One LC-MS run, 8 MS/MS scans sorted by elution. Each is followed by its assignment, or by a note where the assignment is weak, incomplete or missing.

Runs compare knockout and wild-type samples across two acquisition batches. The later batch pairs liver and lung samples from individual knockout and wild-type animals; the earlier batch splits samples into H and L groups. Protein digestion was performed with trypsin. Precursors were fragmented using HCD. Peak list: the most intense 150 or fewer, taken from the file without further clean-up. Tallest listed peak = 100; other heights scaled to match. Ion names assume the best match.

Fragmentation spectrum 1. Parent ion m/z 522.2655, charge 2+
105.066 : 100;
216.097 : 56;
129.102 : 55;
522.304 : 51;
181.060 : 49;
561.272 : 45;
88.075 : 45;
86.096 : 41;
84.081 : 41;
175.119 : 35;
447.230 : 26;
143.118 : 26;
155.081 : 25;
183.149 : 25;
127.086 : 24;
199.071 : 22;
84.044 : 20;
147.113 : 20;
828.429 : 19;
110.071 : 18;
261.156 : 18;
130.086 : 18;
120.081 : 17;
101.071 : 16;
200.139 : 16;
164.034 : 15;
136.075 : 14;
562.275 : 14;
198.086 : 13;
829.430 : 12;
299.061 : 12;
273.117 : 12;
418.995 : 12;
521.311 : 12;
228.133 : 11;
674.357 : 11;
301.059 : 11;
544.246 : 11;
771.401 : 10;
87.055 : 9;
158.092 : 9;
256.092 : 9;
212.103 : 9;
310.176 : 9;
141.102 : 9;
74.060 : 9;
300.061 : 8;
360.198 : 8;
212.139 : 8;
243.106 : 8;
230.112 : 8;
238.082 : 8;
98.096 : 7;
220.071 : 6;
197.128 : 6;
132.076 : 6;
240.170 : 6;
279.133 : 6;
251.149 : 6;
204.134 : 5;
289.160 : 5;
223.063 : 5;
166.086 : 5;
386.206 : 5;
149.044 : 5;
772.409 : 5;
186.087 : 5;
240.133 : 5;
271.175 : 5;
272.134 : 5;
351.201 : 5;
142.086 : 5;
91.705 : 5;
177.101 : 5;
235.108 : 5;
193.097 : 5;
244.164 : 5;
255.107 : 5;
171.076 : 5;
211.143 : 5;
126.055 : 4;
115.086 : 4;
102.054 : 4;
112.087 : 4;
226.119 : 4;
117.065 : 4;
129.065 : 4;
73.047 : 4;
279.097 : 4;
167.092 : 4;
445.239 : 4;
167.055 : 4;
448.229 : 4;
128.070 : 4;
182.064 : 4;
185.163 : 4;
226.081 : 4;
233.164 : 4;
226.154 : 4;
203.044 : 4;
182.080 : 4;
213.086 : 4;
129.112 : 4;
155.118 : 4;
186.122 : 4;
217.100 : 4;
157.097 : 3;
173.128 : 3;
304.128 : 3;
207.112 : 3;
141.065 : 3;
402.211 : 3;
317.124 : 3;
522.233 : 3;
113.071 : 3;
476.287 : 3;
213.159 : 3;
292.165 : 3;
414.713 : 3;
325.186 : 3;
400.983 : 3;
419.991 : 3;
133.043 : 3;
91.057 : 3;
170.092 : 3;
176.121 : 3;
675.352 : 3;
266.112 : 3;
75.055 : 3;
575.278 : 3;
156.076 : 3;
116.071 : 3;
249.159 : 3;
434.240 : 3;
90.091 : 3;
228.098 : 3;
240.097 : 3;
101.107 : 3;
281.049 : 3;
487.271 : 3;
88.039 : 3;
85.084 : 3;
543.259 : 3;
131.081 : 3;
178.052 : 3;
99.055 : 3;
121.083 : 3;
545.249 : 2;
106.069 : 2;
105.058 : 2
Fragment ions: 175.119 y1, 289.160 y2, 360.198 y3, 447.230 y4, 561.272 y5, 674.357 y6, 771.401 y7, 386.206 y7(2+), 828.429 y8, 414.713 y8(2+), 216.097 b2, 273.117 b3, 158.092 y1-NH3, 272.134 y2-NH3, 543.259 y5-H2O, 544.246 y5-NH3, 198.086 b2-H2O, 199.071 b2-NH3, 255.107 b3-H2O, 256.092 b3-NH3, 325.186 int(PIN), 84.044 imm Q-NH3, 86.096 imm L/I, 87.055 imm N, 101.071 imm Q, 112.087 imm R-NH3, 129.112 imm R, 176.121 y1 iso1, 217.100 b2 iso1, 448.229 y4 iso1, 545.249 y5-NH3 iso1, 562.275 y5 iso1, 772.409 y7 iso1, 829.430 y8 iso1
Rank 1: SQGPINSANR
P(correct): 99%
Precursor mass error: +0.8 ppm

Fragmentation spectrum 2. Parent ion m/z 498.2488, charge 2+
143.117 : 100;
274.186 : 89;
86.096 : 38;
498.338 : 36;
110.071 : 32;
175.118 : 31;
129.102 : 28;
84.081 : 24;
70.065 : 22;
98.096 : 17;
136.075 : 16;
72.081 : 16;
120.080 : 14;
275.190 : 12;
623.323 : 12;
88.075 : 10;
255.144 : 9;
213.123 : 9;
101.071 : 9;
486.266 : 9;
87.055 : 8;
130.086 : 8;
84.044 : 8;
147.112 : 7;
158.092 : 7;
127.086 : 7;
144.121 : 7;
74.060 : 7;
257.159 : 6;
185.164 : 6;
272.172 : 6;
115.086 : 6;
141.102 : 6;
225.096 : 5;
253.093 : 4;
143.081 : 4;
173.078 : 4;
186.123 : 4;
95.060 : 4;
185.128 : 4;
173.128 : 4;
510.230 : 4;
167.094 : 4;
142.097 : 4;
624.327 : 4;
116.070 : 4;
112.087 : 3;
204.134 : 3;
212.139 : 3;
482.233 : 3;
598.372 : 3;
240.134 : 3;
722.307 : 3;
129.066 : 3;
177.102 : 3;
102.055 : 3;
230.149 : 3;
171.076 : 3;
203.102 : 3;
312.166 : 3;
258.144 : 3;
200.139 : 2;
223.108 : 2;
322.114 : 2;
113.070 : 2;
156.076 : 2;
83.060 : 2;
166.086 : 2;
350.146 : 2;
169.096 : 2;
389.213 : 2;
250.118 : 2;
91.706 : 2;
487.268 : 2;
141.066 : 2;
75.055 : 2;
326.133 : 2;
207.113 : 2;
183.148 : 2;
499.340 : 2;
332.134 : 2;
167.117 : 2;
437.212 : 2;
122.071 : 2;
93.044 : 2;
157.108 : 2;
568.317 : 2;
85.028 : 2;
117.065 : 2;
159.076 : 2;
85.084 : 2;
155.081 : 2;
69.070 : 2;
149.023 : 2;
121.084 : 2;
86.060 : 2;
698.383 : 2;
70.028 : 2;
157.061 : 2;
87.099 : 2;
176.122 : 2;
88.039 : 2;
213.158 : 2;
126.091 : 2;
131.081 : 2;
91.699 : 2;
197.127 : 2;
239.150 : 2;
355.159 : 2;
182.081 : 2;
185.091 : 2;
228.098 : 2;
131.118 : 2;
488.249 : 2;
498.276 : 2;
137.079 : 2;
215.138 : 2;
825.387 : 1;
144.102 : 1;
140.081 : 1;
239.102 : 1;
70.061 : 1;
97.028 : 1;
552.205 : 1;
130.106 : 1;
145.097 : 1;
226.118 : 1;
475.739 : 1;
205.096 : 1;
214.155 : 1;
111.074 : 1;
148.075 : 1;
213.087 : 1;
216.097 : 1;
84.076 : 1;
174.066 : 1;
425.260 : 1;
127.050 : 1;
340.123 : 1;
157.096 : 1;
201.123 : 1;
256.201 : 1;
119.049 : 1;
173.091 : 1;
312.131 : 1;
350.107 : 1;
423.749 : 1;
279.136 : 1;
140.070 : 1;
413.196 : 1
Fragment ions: 175.118 y1, 274.186 y2, 389.213 y3, 486.266 y4, 623.323 y5, 312.166 y5(2+), 825.387 y7, 413.196 y7(2+), 258.144 b2, 510.230 b4, 722.307 b6, 157.108 y1-H2O, 158.092 y1-NH3, 257.159 y2-NH3, 240.134 b2-H2O, 355.159 b3-H2O, 143.117 a1, 230.149 a2, 482.233 a4, 185.091 int(PD-CO), 213.087 int(PD), 225.096 int(DH-CO), 253.093 int(DH), 322.114 int(SDH-H2O), 340.123 int(SDH), 350.146 int(DHP), 70.065 imm P, 72.081 imm V, 86.096 imm L/I, 88.039 imm D, 110.071 imm H, 112.087 imm R-NH3, 87.099 imm L/I iso1, 111.074 imm H iso1, 144.121 a1 iso1, 176.122 y1 iso1, 275.190 y2 iso1, 487.268 y4 iso1, 624.327 y5 iso1
Rank 1: [Carbamidomethyl]-LSDHPDVR
P(correct): 70%

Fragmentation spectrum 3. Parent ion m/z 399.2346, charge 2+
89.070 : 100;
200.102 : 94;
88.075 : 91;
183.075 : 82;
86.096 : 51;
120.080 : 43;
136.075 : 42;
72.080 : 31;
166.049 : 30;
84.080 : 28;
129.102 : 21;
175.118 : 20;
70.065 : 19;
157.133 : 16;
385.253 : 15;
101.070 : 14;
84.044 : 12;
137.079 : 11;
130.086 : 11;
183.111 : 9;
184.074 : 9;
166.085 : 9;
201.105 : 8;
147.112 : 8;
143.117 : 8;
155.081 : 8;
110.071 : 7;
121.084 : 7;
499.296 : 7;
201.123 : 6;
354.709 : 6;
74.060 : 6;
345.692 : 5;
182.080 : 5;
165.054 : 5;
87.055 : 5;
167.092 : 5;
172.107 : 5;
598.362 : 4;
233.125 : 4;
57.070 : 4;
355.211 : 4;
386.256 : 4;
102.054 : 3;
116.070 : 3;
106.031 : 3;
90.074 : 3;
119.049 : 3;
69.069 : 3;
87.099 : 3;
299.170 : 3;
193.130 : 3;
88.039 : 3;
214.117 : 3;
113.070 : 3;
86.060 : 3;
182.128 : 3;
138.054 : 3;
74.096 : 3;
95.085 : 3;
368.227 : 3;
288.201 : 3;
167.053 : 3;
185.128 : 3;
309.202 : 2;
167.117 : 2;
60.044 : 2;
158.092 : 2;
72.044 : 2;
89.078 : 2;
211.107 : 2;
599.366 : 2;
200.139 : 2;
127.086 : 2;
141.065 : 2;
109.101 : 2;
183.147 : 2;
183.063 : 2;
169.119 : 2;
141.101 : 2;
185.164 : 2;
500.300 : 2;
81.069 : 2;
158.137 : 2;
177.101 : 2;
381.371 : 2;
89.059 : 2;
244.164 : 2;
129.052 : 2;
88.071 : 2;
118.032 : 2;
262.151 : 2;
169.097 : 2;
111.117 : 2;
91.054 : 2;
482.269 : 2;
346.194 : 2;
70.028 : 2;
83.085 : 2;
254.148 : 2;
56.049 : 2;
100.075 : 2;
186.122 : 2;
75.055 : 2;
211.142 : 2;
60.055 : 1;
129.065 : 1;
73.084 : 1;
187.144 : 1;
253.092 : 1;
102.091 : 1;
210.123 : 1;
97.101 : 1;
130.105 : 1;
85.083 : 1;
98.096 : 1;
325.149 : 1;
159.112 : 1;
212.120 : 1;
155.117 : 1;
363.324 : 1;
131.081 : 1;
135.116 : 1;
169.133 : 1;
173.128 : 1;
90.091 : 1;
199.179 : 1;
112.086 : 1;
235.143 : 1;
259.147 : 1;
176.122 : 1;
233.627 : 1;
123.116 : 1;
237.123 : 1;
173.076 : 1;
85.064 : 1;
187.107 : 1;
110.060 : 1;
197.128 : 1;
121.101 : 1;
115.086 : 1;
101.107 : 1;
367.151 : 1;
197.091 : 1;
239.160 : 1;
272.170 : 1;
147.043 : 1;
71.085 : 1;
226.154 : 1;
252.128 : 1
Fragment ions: 175.118 y1, 288.201 y2, 385.253 y3, 499.296 y4, 598.362 y5, 200.102 b2, 299.170 b3, 158.092 y1-NH3, 368.227 y3-NH3, 482.269 y4-NH3, 183.075 b2-NH3, 172.107 a2, 70.065 imm P, 72.080 imm V, 84.044 imm Q-NH3, 86.096 imm L/I, 87.055 imm N, 101.070 imm Q, 112.086 imm R-NH3, 73.084 imm V iso1, 87.099 imm L/I iso1, 176.122 y1 iso1, 201.105 b2 iso1, 386.256 y3 iso1, 500.300 y4 iso1, 599.366 y5 iso1
Rank 1: AQVNPLR
P(correct): 95%
Precursor mass error: -1.1 ppm

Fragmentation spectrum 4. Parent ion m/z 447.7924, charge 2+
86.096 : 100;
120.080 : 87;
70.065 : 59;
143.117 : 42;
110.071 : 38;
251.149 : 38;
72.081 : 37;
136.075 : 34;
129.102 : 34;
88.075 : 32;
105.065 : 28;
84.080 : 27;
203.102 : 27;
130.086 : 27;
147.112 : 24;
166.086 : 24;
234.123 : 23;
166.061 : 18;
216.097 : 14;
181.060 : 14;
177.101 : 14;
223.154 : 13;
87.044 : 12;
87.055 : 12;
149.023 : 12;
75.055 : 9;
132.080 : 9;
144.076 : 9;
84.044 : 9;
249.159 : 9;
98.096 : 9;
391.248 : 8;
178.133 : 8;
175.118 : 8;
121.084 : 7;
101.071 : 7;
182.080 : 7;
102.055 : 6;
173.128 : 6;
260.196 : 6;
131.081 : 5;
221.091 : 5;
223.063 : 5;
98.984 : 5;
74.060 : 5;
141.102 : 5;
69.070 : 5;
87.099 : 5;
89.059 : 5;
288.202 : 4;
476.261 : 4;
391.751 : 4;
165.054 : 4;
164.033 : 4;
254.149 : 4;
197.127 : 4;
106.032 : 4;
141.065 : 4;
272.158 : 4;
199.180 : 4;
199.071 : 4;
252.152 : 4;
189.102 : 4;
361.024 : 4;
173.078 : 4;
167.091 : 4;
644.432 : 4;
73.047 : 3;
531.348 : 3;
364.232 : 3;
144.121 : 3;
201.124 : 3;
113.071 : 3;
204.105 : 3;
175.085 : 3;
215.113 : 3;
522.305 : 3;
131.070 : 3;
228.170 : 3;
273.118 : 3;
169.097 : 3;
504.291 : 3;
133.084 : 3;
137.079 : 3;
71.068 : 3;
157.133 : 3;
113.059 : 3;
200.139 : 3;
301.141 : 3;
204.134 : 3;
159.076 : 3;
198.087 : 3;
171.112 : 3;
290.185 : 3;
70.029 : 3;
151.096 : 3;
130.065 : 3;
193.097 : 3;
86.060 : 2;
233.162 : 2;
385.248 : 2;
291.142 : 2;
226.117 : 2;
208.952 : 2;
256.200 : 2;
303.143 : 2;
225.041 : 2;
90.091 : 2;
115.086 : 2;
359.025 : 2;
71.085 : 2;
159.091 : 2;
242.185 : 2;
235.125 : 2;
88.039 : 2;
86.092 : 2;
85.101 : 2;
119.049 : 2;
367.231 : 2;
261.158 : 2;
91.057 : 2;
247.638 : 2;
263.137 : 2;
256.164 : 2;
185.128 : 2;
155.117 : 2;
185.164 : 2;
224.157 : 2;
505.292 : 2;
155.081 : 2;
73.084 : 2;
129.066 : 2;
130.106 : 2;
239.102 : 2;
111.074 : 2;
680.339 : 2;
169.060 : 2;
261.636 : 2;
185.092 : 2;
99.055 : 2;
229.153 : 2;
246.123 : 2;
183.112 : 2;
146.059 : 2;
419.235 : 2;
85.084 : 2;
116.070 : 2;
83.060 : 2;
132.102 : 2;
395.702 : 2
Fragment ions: 147.112 y1, 260.196 y2, 531.348 y5, 644.432 y6, 391.248 y7(2+), 251.149 b2, 364.232 b3, 522.305 b5, 129.102 y1-H2O, 130.086 y1-NH3, 242.185 y2-H2O, 504.291 b5-H2O, 223.154 a2, 254.149 int(LAS-H2O), 272.158 int(LAS), 84.080 imm K-NH3, 86.096 imm L/I, 110.071 imm H, 85.084 imm K-NH3 iso1, 87.099 imm L/I iso1, 111.074 imm H iso1, 130.106 y1-H2O iso1, 224.157 a2 iso1, 252.152 b2 iso1, 391.751 y7(2+) iso1, 505.292 b5-H2O iso1
Rank 1: LHLASLIK
P(correct): 70%

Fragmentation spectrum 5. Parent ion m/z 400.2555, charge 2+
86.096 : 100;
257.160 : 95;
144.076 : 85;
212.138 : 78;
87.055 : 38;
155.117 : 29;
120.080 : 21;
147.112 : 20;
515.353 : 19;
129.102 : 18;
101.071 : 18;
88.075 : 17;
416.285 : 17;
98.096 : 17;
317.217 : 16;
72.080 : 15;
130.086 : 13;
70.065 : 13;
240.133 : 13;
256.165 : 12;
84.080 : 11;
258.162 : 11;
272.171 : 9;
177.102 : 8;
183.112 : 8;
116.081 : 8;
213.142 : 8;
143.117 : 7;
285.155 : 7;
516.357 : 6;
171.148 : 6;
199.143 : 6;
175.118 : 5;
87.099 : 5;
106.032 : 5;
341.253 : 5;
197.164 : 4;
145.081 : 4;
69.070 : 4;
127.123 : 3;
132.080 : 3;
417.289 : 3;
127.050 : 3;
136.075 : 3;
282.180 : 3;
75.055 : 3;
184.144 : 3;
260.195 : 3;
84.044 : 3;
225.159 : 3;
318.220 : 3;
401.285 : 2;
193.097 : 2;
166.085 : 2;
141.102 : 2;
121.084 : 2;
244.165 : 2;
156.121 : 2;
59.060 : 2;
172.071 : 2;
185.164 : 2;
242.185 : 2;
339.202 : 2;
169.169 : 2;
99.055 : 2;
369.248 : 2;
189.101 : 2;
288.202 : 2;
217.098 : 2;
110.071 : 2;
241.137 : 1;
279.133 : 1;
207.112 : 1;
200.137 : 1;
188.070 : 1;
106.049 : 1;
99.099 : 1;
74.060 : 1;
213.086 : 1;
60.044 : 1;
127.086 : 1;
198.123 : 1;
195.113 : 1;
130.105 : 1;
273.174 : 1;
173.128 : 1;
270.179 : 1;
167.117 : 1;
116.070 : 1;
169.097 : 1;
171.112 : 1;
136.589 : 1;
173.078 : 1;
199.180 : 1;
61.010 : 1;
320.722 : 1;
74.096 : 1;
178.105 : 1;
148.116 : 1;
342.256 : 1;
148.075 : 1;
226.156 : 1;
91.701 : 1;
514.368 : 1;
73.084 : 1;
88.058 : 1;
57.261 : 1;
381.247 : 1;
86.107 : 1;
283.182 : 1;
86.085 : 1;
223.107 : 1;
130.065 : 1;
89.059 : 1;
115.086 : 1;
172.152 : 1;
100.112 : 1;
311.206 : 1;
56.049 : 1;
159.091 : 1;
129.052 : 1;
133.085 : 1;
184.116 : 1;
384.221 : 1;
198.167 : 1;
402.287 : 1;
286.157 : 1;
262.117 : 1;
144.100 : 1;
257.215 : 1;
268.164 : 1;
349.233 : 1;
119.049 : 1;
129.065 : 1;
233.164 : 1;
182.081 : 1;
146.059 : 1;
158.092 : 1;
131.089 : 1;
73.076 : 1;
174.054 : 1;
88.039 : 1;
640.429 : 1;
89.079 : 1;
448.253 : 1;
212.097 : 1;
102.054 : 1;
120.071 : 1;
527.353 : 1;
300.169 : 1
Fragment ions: 147.112 y1, 317.217 y3, 416.285 y4, 515.353 y5, 172.071 b1, 285.155 b2, 384.221 b3, 129.102 y1-H2O, 130.086 y1-NH3, 144.076 a1, 257.160 a2, 143.117 int(IG-CO), 171.112 int(IG), 171.148 int(VV-CO), 199.143 int(VV), 270.179 int(VIG), 369.248 int(VVIG), 72.080 imm V, 84.080 imm K-NH3, 86.096 imm L/I, 87.055 imm N, 73.084 imm V iso1, 87.099 imm L/I iso1, 88.058 imm N iso1, 130.105 y1-H2O iso1, 131.089 y1-NH3 iso1, 145.081 a1 iso1, 148.116 y1 iso1, 172.152 int(VV-CO) iso1, 258.162 a2 iso1, 286.157 b2 iso1, 318.220 y3 iso1, 417.289 y4 iso1, 516.357 y5 iso1
Rank 1: [Carbamidomethyl]-NLVVIGK
P(correct): 35%
Lower-ranked matches: LGGGVGVIK [10%]
The fragments do not clearly separate these candidates.

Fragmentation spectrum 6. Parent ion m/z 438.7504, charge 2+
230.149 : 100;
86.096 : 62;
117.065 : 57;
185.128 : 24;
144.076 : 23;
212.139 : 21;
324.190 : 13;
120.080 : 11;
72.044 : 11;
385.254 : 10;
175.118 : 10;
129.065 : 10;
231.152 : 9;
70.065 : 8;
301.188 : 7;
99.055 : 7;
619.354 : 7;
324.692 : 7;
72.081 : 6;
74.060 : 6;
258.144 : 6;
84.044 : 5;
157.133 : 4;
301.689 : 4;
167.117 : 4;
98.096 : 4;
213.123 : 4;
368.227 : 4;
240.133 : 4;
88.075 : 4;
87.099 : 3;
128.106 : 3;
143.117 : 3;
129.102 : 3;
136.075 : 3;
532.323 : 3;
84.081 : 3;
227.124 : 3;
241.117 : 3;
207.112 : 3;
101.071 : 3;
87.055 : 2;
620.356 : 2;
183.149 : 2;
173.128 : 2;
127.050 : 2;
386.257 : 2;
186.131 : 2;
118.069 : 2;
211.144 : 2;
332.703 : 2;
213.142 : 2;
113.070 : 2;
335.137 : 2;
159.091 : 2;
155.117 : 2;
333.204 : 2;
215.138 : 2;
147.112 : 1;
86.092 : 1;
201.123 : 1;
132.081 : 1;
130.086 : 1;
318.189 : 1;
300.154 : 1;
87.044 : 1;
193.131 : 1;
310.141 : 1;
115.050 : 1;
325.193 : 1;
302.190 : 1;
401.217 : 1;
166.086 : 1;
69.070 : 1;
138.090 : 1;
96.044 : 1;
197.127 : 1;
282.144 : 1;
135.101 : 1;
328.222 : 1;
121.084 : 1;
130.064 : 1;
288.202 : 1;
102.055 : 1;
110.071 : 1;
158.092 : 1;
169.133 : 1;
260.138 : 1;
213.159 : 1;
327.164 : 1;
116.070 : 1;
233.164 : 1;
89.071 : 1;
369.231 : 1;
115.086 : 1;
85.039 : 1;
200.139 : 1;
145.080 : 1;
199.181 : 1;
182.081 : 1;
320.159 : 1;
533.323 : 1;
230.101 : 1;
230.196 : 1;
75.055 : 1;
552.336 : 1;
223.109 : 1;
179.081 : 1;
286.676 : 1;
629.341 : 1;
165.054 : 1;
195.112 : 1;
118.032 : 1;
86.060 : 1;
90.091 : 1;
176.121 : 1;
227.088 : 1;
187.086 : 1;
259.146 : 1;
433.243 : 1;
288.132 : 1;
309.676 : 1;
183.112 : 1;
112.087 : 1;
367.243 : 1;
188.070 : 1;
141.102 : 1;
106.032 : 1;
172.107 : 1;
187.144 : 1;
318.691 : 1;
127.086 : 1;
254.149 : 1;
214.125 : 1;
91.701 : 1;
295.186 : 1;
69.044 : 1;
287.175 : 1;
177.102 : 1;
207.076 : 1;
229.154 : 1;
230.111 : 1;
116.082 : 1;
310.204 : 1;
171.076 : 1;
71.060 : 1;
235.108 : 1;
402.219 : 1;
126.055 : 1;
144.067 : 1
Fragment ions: nothing assigned
Rank 1: unidentified

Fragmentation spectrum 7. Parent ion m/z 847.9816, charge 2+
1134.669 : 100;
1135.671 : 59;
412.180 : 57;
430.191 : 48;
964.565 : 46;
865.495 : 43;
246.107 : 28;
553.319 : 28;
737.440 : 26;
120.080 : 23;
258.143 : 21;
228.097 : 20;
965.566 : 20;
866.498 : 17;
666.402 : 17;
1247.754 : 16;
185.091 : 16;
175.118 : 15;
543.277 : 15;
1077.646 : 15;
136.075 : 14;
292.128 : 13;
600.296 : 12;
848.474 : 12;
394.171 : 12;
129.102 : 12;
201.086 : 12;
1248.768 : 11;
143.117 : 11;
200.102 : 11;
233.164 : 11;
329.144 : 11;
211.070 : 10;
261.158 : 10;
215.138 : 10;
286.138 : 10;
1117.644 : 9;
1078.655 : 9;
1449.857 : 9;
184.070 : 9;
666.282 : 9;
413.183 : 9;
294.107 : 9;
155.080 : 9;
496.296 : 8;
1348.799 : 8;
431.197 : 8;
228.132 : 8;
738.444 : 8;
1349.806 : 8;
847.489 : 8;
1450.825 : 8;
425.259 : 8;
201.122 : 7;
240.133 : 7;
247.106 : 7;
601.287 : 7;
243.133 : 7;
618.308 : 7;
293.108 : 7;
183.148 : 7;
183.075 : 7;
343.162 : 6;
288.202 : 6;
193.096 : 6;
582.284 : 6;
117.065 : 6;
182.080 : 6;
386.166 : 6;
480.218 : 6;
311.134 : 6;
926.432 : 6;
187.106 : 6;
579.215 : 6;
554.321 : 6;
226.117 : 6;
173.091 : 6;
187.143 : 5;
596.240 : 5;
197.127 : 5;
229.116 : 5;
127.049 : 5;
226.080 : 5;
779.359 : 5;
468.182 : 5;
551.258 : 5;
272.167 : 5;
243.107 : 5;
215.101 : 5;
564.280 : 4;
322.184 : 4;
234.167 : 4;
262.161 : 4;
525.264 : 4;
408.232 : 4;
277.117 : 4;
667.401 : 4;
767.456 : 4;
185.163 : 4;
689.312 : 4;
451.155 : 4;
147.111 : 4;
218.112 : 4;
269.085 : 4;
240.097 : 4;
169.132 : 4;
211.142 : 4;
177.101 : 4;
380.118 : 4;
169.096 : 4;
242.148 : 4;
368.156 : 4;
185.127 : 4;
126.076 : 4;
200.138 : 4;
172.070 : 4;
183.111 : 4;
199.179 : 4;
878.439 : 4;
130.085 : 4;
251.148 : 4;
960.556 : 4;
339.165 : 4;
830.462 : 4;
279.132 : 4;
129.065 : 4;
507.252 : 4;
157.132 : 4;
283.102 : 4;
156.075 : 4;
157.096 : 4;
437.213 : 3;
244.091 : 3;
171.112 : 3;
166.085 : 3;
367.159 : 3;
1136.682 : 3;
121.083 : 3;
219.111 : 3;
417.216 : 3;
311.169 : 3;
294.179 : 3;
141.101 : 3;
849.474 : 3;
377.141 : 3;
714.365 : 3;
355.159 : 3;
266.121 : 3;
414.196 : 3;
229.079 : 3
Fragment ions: 175.118 y1, 288.202 y2, 425.259 y3, 496.296 y4, 553.319 y5, 666.402 y6, 737.440 y7, 865.495 y8, 964.565 y9, 1077.646 y10, 1134.669 y11, 1247.754 y12, 1348.799 y13, 1449.857 y14, 246.107 b2, 618.308 b6, 830.462 b8, 408.232 y3-NH3, 1117.644 y11-NH3, 228.097 b2-H2O, 329.144 b3-H2O, 430.191 b4-H2O, 543.277 b5-H2O, 600.296 b6-H2O, 117.065 a1, 218.112 a2, 129.065 int(GA), 143.117 int(IG-CO), 157.132 int(AL-CO), 171.112 int(IG), 185.127 int(AL), 187.143 int(TI-CO), 197.127 int(TI-H2O), 200.102 int(QA), 200.138 int(VQ-CO), 215.138 int(TI), 228.132 int(VQ), 242.148 int(ALG), 251.148 int(HL), 322.184 int(AHL), 431.197 b4-H2O iso1, 554.321 y5 iso1, 667.401 y6 iso1, 738.444 y7 iso1, 866.498 y8 iso1, 965.566 y9 iso1, 1078.655 y10 iso1, 1135.671 y11 iso1, 1136.682 y11 iso2, 1248.768 y12 iso1, 1349.806 y13 iso1
Rank 1: [Carbamidomethyl]-STTTIGLVQALGAHLR
P(correct): 70%

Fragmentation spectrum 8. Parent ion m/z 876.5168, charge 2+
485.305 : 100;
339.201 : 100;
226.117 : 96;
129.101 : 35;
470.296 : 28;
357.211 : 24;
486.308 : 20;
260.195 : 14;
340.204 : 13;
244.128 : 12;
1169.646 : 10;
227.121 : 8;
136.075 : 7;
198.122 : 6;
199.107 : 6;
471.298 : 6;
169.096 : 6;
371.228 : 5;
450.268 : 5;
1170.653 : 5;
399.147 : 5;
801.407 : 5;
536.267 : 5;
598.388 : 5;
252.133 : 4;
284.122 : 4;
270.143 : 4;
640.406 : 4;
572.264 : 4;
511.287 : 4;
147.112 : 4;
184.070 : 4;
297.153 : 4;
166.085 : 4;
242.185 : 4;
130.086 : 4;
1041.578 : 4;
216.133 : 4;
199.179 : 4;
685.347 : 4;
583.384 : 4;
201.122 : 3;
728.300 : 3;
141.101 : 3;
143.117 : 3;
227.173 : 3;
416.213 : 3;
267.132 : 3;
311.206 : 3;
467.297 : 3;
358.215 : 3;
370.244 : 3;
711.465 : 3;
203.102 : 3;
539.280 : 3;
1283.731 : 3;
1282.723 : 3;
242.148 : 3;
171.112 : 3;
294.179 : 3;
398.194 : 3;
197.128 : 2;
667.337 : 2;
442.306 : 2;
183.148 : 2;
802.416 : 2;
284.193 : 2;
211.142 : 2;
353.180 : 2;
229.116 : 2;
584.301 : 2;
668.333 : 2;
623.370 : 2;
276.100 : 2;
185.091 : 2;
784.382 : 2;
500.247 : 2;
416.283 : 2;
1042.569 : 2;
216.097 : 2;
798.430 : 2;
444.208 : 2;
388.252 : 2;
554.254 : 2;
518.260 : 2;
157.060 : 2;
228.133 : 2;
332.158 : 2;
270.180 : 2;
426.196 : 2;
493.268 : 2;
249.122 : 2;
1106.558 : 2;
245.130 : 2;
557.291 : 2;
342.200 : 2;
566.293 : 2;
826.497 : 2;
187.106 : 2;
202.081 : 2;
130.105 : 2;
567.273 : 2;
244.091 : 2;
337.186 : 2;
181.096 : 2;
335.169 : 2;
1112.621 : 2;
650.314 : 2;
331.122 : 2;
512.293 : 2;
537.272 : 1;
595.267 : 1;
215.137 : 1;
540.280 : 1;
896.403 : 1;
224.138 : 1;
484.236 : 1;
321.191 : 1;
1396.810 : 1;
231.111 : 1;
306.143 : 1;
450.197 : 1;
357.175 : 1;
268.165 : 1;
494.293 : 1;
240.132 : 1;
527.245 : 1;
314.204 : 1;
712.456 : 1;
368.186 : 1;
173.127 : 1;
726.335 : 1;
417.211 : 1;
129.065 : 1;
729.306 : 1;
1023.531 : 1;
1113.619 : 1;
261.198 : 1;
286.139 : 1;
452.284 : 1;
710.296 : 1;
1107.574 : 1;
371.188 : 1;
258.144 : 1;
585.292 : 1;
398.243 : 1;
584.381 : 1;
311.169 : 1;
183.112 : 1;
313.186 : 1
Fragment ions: 147.112 y1, 260.195 y2, 388.252 y3, 485.305 y4, 598.388 y5, 711.465 y6, 826.497 y7, 1041.578 y9, 1112.621 y10, 1169.646 y11, 1282.723 y12, 244.128 b2, 357.211 b3, 470.296 b4, 583.384 b5, 640.406 b6, 130.086 y1-NH3, 242.185 y2-H2O, 370.244 y3-H2O, 371.228 y3-NH3, 467.297 y4-H2O, 226.117 b2-H2O, 339.201 b3-H2O, 452.284 b4-H2O, 1023.531 b10-H2O, 129.101 a1, 216.133 a2, 129.065 int(GA), 143.117 int(IG-CO), 171.112 int(IG), 173.127 int(SI-CO), 183.112 int(SI-H2O), 183.148 int(IP-CO), 199.179 int(IL-CO), 201.122 int(SI), 211.142 int(IP), 216.097 int(SQ), 227.173 int(IL), 229.116 int(DL), 242.148 int(QL), 244.091 int(QD), 284.193 int(LIG), 314.204 int(SIL), 331.122 int(SQD), 342.200 int(DLI), 357.175 int(QDL), 444.208 int(SQDL), 130.105 a1 iso1, 227.121 b2-H2O iso1, 245.130 b2 iso1, 261.198 y2 iso1, 340.204 b3-H2O iso1, 358.215 b3 iso1, 471.298 b4 iso1, 486.308 y4 iso1, 1113.619 y10 iso1, 1170.653 y11 iso1, 1283.731 y12 iso1
Rank 1: [Carbamidomethyl]-VSILIGASQDLIPQLK
P(correct): 75%